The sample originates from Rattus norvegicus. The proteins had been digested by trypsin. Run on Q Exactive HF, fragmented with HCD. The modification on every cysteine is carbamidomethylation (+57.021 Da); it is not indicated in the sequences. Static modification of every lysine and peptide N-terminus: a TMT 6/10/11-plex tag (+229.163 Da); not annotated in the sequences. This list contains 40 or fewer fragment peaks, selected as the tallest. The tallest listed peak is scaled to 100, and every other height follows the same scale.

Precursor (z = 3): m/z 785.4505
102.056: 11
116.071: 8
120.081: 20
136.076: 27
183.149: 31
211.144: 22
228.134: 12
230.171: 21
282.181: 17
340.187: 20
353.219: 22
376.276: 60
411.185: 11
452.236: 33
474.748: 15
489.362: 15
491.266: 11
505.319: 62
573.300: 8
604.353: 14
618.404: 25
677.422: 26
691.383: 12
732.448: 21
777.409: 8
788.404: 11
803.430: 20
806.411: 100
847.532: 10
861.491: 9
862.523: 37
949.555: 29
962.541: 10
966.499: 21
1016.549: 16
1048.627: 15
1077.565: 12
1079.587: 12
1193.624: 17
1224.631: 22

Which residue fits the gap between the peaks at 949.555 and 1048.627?
A difference of 99.072 is observed; it matches valine (V), residue mass 99.068.

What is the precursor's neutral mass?
A neutral mass of 2353.330 Da follows from (m/z − 1.00728) × 3.

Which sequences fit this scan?
EETLTYLNIVSPFELK 99%

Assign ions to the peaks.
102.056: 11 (immonium E)
116.071: 8 (?)
120.081: 20 (immonium F)
136.076: 27 (immonium Y)
183.149: 31 (?)
211.144: 22 (?)
228.134: 12 (?)
230.171: 21 (tag ion)
282.181: 17 (?)
340.187: 20 (?)
353.219: 22 (?)
376.276: 60 (y1+)
411.185: 11 (?)
452.236: 33 (?)
474.748: 15 (?)
489.362: 15 (y2+)
491.266: 11 (?)
505.319: 62 (?)
573.300: 8 (?)
604.353: 14 (?)
618.404: 25 (y3+)
677.422: 26 (?)
691.383: 12 (?)
732.448: 21 (?)
777.409: 8 (?)
788.404: 11 (?)
803.430: 20 (b5+)
806.411: 100 (?)
847.532: 10 (?)
861.491: 9 (?)
862.523: 37 (y5+)
949.555: 29 (y6+)
962.541: 10 (?)
966.499: 21 (b6+)
1016.549: 16 (?)
1048.627: 15 (y7+)
1077.565: 12 (?)
1079.587: 12 (b7+)
1193.624: 17 (b8+)
1224.631: 22 (?)
Likely interfering peptide: SSSLSDPLEESSPIAAIFDTENLEK, 4+, precursor 785.16. Ions: b3+ 491.266, y2+ 505.319, b4+ 604.353, b5+ 691.383, y4+ 732.448, b6+ 806.411, y5+ 861.491, y6+ 962.541, b8+ 1016.549, y7+ 1077.565, y8+ 1224.631